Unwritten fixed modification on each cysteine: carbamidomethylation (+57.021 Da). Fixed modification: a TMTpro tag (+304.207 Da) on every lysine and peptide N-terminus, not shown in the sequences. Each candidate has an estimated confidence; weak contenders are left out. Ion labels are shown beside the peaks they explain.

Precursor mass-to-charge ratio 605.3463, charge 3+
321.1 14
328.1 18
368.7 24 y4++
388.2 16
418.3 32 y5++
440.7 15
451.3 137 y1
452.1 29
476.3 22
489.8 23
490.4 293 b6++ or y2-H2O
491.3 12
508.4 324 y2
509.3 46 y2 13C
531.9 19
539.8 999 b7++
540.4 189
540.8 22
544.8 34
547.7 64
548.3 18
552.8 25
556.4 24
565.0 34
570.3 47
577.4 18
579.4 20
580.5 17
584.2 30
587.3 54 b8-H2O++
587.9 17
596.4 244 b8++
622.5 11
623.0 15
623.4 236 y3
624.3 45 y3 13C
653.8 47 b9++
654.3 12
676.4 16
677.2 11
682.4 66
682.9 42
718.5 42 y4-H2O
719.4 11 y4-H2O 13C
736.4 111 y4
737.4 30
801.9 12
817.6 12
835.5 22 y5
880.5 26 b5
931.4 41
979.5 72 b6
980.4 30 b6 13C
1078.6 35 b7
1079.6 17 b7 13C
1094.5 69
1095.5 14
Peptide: M[Oxidation]LAEDVVIDGK [99%]
PTMs: oxidation on M1
Mass error: +1.0 ppm
Intensity explained: 73%
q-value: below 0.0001
Protein match: DNA-directed RNA polymerase subunit beta' (rpoC, A0A291QEE4)
Protein positions: 919-929
Species: Streptomyces formicae
Observed mass: 1813.017 Da
Order not shown by the fragments: M1-D5

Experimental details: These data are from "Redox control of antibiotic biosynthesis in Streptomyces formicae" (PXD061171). Sample origin: Streptomyces formicae. Recorded for this sample: material: whole-cell biomass; medium: SFM agar; time: 5 days growth. Proteins were subjected to digestion with trypsin. Instrument: Orbitrap Eclipse (fragmentation by CID). Fragment tolerance: 0.5 m/z.